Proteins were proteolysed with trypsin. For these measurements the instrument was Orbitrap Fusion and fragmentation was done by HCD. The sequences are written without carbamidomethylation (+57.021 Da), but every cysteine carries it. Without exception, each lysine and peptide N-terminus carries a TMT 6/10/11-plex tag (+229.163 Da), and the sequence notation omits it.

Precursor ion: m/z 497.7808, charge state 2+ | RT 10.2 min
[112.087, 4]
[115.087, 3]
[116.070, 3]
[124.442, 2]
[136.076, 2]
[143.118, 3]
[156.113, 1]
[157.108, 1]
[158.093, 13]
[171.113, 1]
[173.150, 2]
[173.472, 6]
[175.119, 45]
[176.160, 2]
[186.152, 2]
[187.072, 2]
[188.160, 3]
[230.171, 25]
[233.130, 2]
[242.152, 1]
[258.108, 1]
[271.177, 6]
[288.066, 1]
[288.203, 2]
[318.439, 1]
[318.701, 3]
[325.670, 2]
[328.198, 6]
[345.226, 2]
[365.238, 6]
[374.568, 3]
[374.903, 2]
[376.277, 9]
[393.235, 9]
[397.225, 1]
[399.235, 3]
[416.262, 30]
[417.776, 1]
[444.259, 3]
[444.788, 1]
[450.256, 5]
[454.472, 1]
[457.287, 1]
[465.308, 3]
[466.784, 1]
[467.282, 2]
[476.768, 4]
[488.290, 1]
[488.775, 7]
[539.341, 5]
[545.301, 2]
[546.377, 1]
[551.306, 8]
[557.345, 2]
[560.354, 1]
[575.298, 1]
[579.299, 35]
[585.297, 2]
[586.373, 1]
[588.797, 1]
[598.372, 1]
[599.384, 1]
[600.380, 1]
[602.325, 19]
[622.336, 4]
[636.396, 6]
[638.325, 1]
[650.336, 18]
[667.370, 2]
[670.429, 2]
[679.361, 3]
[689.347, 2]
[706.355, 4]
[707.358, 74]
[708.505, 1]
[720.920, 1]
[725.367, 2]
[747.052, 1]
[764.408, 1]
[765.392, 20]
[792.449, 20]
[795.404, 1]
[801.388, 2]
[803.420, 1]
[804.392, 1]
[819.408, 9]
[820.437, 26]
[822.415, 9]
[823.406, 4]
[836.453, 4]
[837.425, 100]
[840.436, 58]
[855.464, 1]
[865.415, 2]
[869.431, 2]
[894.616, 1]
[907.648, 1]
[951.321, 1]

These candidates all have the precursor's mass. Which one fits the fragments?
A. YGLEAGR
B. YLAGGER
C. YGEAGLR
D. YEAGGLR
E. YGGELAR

Best fit: C
Matched b and y ions: 6 for A, 4 for B, 12 for C, 8 for D and 7 for E.

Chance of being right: 99%
Fragment matches:
| m/z | ion |
|---|---|
| 175.119 | y1 |
| 288.203 | y2 |
| 345.226 | y3 |
| 416.262 | y4 |
| 545.301 | y5 |
| 602.325 | y6 |
| 393.235 | b1 |
| 450.256 | b2 |
| 579.299 | b3 |
| 650.336 | b4 |
| 707.358 | b5 |
| 820.437 | b6 |
| 157.108 | y1-H2O |
| 158.093 | y1-NH3 |
| 271.177 | y2-NH3 |
| 328.198 | y3-NH3 |
| 399.235 | y4-NH3 |
| 585.297 | y6-NH3 |
| 689.347 | b5-H2O |
| 365.238 | a1 |
| 551.306 | a3 |
| 679.361 | a5 |
| 792.449 | a6 |
| 488.775 | precursor-H2O(2+) |
| 143.118 | internal-GL-CO |
| 171.113 | internal-GL |
| 187.072 | internal-GE |
| 242.152 | internal-AGL |
| 258.108 | internal-GEA |
| 112.087 | immonium R-NH3 |
| 136.076 | immonium Y |
| 230.171 | tag ion |